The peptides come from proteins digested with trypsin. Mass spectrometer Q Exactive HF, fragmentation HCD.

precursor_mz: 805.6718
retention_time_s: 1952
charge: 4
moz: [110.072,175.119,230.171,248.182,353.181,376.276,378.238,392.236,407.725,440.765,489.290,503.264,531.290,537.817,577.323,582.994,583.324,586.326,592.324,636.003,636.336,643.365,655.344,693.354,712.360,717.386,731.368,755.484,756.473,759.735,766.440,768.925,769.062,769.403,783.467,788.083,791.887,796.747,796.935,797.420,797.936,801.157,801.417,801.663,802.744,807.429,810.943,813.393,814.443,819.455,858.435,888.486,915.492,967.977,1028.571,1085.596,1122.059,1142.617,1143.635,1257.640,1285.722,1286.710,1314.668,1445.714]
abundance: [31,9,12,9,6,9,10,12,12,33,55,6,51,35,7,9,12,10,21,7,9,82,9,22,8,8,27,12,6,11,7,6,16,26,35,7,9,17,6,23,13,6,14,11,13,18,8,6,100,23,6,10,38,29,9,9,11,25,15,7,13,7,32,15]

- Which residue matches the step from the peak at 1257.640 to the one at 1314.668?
  Here the gap is 57.028, a match for glycine (G) with its residue mass of 57.021.

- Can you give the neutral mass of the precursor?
  Mass (neutral) 3218.658 Da, computed as (m/z − 1.00728) × 4.

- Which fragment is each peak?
  175.12 is y1 +R, 531.29 is y5, 717.39 is y7 +SV, 814.44 is y8 +P, 407.73 is y8(2+), 915.49 is y9 +T, 1028.57 is y10 +L, 1085.60 is y11 +G, 1142.62 is y12 +G, 1257.64 is y13 +D, 1314.67 is y14 +G, 1445.71 is y15 +M, 791.89 is y16(2+) +H, 967.98 is y20(2+), 1122.06 is y23(2+) +PPN, 783.47 is b5, 392.24 is b5(2+), 440.77 is b6(2+) +P, 489.29 is b7(2+) +P, 537.82 is b8(2+) +P, 1285.72 is b10 +PN, 643.37 is b10(2+), 768.93 is b13(2+) +PPG, 819.46 is b14(2+) +T, 592.32 is b15(3+) +H, 636.00 is b16(3+) +M, 693.35 is b18(3+) +GD, 712.36 is b19(3+) +G, 731.37 is b20(3+) +G, 769.06 is b21(3+) +L, 802.74 is b22(3+) +T, 797.42 is y8-NH3, 766.44 is b5-NH3, 810.94 is b14-NH3(2+), 801.42 is parent-NH3(4+), 353.18 is int. PPGT, 503.26 is int. PPPPN, 110.07 is immonium H, 230.17 is intact tag, 636.34 is b16(3+) iso1, 769.40 is b21(3+) iso1, 801.66 is parent-NH3(4+) iso1

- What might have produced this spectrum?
  [TMT6plex]-NRPSVPPPPNPPGTHMGDGGLTPSVPTASR
Estimated probability: 99%
Other possibilities: none

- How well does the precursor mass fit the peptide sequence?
  Error in ppm: +3.8 (calculated m/z 805.6687).

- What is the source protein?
  Rho GTPase-activating protein 17 (Arhgap17, Q99N37), residues 783 to 812.